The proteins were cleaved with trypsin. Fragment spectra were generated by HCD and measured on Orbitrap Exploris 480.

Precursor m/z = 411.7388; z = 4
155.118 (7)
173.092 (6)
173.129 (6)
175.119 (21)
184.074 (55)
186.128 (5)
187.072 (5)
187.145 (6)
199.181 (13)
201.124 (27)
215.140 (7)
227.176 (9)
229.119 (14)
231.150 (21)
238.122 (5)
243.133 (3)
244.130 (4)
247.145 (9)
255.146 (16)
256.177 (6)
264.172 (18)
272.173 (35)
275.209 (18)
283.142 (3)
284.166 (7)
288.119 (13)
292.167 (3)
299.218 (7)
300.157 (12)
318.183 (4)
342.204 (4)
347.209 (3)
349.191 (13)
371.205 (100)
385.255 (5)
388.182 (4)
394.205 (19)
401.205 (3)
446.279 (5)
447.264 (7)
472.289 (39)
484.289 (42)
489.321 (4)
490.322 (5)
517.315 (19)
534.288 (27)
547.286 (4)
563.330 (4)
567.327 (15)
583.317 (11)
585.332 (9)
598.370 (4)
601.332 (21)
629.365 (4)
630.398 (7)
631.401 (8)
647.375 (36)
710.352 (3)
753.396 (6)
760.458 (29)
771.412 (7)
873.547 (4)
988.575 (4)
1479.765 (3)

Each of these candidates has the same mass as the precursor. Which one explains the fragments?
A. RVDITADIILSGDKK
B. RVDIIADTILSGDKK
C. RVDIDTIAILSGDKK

Option A: RVDITADIILSGDKK. Tally of matched b and y ions: 12 for A, 8 for B and 9 for C.

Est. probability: 99%
Labelled peaks: 371.205 b_3, 484.289 b_4, 647.375 y_6, 760.458 y_7, 534.288 y_5, 275.209 y_2, 567.327 b_5-H2O, 288.119 internal-TAD, 300.157 internal-ADI, 585.332 b_5, 447.264 y_4, 771.412 b_7, 284.166 b_5-H2O^2, 256.177 b_2, 753.396 b_7-H2O, 342.204 internal-DII, 629.365 y_6-H2O, 873.547 y_8, 988.575 y_9, 388.182 internal-SGDK, 401.205 internal-DITA